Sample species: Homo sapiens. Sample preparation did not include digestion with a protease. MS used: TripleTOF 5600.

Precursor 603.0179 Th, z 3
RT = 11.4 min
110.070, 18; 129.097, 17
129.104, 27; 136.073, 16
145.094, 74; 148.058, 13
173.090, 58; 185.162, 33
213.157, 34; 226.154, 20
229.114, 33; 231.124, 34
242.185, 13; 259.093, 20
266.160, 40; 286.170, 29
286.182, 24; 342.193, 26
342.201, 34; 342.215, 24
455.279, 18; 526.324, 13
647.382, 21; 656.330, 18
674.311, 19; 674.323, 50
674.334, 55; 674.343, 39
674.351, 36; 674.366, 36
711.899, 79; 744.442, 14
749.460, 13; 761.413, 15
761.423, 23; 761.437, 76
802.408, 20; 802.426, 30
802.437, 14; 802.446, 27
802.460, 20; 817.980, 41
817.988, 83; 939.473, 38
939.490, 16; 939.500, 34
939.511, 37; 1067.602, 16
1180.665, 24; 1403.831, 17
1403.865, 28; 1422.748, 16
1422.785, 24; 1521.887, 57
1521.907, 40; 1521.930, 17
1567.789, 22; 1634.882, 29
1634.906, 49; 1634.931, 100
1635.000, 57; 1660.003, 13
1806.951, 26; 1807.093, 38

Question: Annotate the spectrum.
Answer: 148.06 = y1; 674.33 = y6; 802.43 = y7; 939.49 = y8; 1067.60 = y9; 1180.67 = y10; 647.38 = y11++; 1422.79 = y12; 711.90 = y12++; 1521.89 = y13; 761.44 = y13++; 1634.93 = y14; 817.98 = y14++; 173.09 = b2; 286.18 = b3; 1660.00 = b15; 259.09 = y2-H2O; 656.33 = y6-H2O; 145.09 = a2; 342.20 = internal-LVE; 455.28 = internal-LVEL; 110.07 = H immonium

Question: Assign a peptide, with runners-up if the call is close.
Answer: TALVELLKHKPKATEE
Est. probability: 0.99
Other candidates: nothing close

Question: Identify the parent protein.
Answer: Albumin (ALB, P02769, Bos taurus), residues 550 to 565.

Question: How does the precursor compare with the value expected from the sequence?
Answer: From the calculated m/z, 603.0156, an error of +3.7 ppm follows.

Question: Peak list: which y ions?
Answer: y1, y6, y7, y8, y9, y10, y11, y12, y13 and y14.